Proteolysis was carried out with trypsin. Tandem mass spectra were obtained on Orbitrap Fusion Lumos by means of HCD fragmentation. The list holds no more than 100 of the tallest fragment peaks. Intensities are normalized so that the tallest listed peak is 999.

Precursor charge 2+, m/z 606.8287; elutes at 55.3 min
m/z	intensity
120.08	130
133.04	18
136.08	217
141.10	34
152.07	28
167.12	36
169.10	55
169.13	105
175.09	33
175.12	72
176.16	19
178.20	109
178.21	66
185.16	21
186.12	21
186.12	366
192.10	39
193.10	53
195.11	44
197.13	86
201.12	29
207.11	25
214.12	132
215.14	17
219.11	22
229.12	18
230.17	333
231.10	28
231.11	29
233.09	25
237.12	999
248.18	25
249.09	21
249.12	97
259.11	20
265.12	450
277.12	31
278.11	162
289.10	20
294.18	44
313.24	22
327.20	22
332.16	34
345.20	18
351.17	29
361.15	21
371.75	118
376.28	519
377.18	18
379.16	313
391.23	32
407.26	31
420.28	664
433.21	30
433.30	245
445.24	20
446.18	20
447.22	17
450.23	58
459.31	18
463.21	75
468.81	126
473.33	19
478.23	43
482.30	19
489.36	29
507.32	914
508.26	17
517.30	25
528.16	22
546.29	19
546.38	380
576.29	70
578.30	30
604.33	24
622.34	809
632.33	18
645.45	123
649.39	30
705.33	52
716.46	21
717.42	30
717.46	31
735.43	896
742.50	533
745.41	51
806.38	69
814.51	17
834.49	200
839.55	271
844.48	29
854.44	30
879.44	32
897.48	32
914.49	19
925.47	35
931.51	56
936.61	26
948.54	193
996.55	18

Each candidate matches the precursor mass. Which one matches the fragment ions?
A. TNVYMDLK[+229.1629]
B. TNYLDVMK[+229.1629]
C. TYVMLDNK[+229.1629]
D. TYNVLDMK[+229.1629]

Answer: D

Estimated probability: 0.99
Ion assignments: Y immonium (136.08) | NV-28 internal (186.12) | LD-28 internal (201.12) | NV internal (214.12) | LD internal (229.12) | whole tag (230.17) | a2 (237.12) | b2 (265.12) | YN internal (278.11) | NVL internal (327.20) | a3 (351.17) | b3-18 (361.15) | y1 (376.28) | YNV internal (377.18) | b3 (379.16) | a4 (450.23) | b4 (478.23) | y2 (507.32) | y3-18 (604.33) | y3 (622.34) | y4-18 (717.42) | y4 (735.43) | y5 (834.49) | y6-17 (931.51) | y6 (948.54)